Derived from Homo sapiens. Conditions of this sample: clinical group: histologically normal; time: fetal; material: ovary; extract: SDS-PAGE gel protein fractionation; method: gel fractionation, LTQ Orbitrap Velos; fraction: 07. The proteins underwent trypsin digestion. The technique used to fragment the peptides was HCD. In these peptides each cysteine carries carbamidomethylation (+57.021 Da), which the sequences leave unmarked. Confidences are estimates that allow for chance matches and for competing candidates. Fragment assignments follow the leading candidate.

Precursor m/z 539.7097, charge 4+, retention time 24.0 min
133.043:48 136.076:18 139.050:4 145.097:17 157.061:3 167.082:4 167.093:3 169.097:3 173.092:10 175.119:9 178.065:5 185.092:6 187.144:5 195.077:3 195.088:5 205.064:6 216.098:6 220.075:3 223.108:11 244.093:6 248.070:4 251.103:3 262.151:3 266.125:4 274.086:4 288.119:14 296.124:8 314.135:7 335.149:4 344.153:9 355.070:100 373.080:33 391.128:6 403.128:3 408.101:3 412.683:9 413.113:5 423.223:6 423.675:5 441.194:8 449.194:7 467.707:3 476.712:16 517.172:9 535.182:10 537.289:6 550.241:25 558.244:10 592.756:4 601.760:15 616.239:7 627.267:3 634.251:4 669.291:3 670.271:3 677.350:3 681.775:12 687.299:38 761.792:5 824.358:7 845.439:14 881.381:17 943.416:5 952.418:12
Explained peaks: imm C(cam) = 133.043; y5 = 687.299; y4 = 550.241; imm Y = 136.076; y7 = 881.381; y8++ = 476.712; y10++ = 601.760; y8 = 952.418; y11++ = 681.775; internal SY-CO = 223.108; y9++ = 558.244; b5 = 535.182; b5-H2O = 517.172; y6++ = 412.683; y1 = 175.119; y5++ = 344.153; y7++ = 441.194; y6 = 824.358; b6-H2O = 616.239; y3 = 449.194; b2 = 244.093; b3 = 391.128; a2 = 216.098; internal M[+15.9949]G = 205.064; y12++ = 761.792; internal GH = 195.088; internal CS = 248.070; y2 = 335.149; internal AGH = 266.125; b6 = 634.251; y10-H2O++ = 592.756; internal SY = 251.103; y5-H2O = 669.291; internal GH-CO = 167.093; y5-NH3 = 670.271; y8-H2O++ = 467.707; internal CCS = 408.101; internal CS-CO = 220.075
Rank 1: NEM[+15.9949]GSVCCSYAGHHTNCR [very high]
PTMs: oxidation on M3
Formula: C82H126N30O31S4
Theoretical neutral mass: 2154.8088 Da
Error: +0.4 ppm
Source protein: Reversion-inducing cysteine-rich protein with Kazal motifs (RECK, O95980)
Protein positions: 145-162
Protein's organism: Homo sapiens
Neutral mass: 2154.810 Da
Stretches of unproven order: N1-E2, G4-S5